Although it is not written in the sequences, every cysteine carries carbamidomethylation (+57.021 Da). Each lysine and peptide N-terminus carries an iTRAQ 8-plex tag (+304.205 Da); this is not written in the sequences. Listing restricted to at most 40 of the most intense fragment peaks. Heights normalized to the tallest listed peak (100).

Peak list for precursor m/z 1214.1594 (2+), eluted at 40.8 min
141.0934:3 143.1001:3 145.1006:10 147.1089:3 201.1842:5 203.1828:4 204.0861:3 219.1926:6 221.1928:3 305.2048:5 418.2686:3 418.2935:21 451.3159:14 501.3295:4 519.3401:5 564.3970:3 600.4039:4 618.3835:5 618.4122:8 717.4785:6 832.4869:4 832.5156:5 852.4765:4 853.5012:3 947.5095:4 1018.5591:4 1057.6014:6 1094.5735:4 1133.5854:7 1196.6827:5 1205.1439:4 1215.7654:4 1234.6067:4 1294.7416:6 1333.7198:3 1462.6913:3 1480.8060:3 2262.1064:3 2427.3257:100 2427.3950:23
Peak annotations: 451.3159: y1, 564.3970: y2, 852.4765: y5, 1294.7416: y9, 1480.8060: y11, 418.2935: b1, 519.3401: b2, 618.4122: b3, 717.4785: b4, 832.5156: b5, 1018.5591: b7, 1133.5854: b8, 1333.7198: b10, 501.3295: b2-H2O, 600.4039: b3-H2O, 1205.1439: p-H2O^2+, 2427.3257: p
First choice: ITVVDDADTVELCGALK, 0.99
PTMs: only the fixed ones
Chemical formula: C91[13C]14H179N25[15N]2O35S
Precursor error: -6.0 ppm
Bond coverage: 12 of 16
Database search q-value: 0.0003
Protein: Glycerol-3-phosphate dehydrogenase [NAD(+)] (GPD1L, A0ABI7WYZ4)
Residues whose order the peaks leave open: T9-V10, E11-L12, C13-A15

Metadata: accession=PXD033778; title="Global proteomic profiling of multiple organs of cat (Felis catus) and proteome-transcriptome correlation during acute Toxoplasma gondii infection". Biological source: Felis catus. Recorded for this sample: time: 7 days post-infection. The peptides come from proteins digested with trypsin. Data acquired on TripleTOF 5600.